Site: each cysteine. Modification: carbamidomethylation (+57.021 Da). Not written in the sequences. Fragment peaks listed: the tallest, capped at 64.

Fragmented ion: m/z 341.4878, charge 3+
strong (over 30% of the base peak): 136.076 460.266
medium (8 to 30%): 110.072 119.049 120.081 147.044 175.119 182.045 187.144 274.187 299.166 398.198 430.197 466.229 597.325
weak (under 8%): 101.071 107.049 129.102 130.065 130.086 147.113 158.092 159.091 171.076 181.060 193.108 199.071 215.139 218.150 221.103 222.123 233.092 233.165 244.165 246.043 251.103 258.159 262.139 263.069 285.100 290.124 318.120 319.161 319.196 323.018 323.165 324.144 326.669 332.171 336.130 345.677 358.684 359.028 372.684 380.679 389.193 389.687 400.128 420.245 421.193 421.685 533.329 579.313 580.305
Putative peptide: YDM(+15.99)HWVR
Posterior probability: 0.99
PTMs: oxidation on M3
Mass error: -2.4 ppm
Explained intensity: 57%
Bond coverage: 6 of 6
Identified fragments:
- y1, 175.119
- y2, 274.187
- y3, 460.266
- y4, 597.325
- y4++, 299.166
- y5++, 372.684
- y6++, 430.197
- y1-NH3, 158.092
- y3-NH3++, 222.123
- y4-H2O, 579.313
- y6-CH4SO++, 398.198
- y6-H2O++, 421.193
- y6-NH3++, 421.685
- a2, 251.103
- internal DM(+15.99), 263.069
- internal M(+15.99)H, 285.100
- internal HW, 324.144
- internal DM(+15.99)H, 400.128
- imm. H, 110.072
- imm. Y, 136.076
- imm. W, 159.091

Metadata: The sample was prepared from Homo sapiens. Fragmentation | HCD.